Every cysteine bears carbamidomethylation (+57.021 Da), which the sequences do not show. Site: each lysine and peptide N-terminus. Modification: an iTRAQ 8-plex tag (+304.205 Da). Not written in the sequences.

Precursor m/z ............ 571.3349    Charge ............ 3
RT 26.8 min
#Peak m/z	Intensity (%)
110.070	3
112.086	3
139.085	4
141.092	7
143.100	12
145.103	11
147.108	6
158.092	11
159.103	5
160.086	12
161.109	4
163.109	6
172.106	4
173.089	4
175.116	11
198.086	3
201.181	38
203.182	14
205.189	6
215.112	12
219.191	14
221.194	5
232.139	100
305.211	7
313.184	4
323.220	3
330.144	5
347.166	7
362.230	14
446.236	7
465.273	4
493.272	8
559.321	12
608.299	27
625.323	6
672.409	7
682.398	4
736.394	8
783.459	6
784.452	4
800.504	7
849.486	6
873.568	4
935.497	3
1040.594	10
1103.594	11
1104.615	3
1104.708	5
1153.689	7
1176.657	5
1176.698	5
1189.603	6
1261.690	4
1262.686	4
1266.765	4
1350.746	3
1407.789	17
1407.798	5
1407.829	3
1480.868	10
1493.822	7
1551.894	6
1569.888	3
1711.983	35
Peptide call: GMDKLIVDGR (almost certain)
Mods: only the fixed ones
Molecular formula: C60[13C]14H130N20[15N]2O21S
Explained intensity: 51%
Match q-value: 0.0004
Organism: Mus musculus
Measured neutral mass: 1710.983 Da
Identified fragments:
| m/z | ion |
|---|---|
| 175.116 | y1 |
| 232.139 | y2 |
| 347.166 | y3 |
| 446.236 | y4 |
| 559.321 | y5 |
| 672.409 | y6 |
| 1104.708 | y7 |
| 1350.746 | y9 |
| 362.230 | b1 |
| 493.272 | b2 |
| 608.299 | b3 |
| 1040.594 | b4 |
| 1153.689 | b5 |
| 1266.765 | b6 |
| 1480.868 | b8 |
| 158.092 | y1-NH3 |
| 215.112 | y2-NH3 |
| 330.144 | y3-NH3 |
| 465.273 | a2 |
| 1711.983 | p |
| 112.086 | R-NH3 immonium |
| 305.211 | intact tag |

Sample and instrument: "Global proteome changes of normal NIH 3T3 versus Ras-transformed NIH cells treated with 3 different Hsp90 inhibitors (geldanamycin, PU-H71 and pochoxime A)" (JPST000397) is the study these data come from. Sample organism: Mus musculus. Proteolytic enzyme: trypsin. Data were collected on TripleTOF 5600.